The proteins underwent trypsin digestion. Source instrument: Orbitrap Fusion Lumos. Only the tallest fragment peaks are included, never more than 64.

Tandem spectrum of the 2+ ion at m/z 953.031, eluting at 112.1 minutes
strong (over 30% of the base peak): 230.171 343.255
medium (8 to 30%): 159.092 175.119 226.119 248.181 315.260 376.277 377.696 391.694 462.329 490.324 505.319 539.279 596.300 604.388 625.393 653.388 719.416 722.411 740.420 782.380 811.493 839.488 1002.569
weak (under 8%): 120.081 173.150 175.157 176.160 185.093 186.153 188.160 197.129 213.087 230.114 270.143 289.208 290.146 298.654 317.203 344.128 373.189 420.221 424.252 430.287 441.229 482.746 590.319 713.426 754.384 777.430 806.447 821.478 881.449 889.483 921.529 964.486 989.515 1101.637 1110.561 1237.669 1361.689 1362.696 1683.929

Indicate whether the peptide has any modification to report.
Yes. To be listed: a TMT 6/10/11-plex tag on the N-terminus, oxidation on M7 and a TMT 6/10/11-plex tag on K12.

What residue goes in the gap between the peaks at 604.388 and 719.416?
Difference 115.028, in line with aspartate (D) (residue mass 115.027).

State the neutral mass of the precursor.
1904.047 Da, obtained as 2 × (m/z − 1.00728).

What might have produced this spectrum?
[TMT6plex]-LFYSVLM[Oxidation]SDVEK[TMT6plex] - 99%

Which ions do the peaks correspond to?
y(1) at 376.277 | y(2) at 505.319 | y(3) at 604.388 | y(4) at 719.416 | y(5) at 806.447 | b(1) at 343.255 | b(2) at 490.324 | b(3) at 653.388 | b(4) at 740.420 | b(5) at 839.488 | y(6)-64 at 889.483 | y(7)-64 at 1002.569 | y(8)-64 at 1101.637 | b(4)-18 at 722.411 | b(5)-18 at 821.478 | b(9)-64 at 1237.669 | a(1) at 315.260 | a(2) at 462.329 | a(3) at 625.393 | a(5) at 811.493 | immonium F at 120.081 | intact tag at 230.171

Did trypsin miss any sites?
Missed cleavages: none.

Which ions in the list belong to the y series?
y1, y2, y3, y4 and y5.

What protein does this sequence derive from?
NADP-dependent malic enzyme (Me1, P06801), residues 85 to 96.